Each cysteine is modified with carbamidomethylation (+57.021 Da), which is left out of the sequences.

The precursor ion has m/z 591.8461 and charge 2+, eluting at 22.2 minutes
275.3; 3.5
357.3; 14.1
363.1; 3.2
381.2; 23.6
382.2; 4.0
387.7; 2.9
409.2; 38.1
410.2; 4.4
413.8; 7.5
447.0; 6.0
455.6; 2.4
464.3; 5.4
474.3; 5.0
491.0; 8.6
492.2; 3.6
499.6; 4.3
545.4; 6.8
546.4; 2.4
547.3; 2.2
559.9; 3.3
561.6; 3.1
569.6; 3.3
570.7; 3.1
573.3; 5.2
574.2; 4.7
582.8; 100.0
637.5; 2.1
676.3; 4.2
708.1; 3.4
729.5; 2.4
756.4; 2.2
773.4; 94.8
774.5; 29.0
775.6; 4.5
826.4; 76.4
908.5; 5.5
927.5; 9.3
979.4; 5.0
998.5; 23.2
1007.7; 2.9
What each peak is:
582.8  p-H2O²⁺
826.4  y9
998.5  y11
357.3  b4
927.5  y10
491.0  y11-H2O²⁺
413.8  y9²⁺
908.5  b10
464.3  y10²⁺
979.4  b11
275.3  y3
729.5  y8
Putative peptide: AIATPAAQAIAGK (0.99)
Mass error: +0.7 ppm
Neutral mass: 1181.678 Da
Termini: one end was not made by the enzyme
Order not shown by the fragments: A1-I2, A6-I10, G12-K13

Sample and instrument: Organisms in this study: Acetobacterium wieringae and Anaerotignum neopropionicum DSM 3847. Recorded for this sample: strain: Acetobacterium wieringae strain JM + Anaerotignum neopropionicum DSM 3847; material: cell pellet; treatment: carbon monoxide with 20 mM acetate; medium: basal medium with 1 mM formate, 0.1 g/L yeast extract, 20 mM acetate, CO/N2/CO2 (50:30:20) headspace; time: day 15; extract: SDS lysate, in-gel trypsin digest; fraction: gel slice 3. The protease here was trypsin. The peptide ions were fragmented by CID; the mass spectrometer was LTQ Orbitrap. Fragment masses are of low resolution, good to about 0.5 m/z.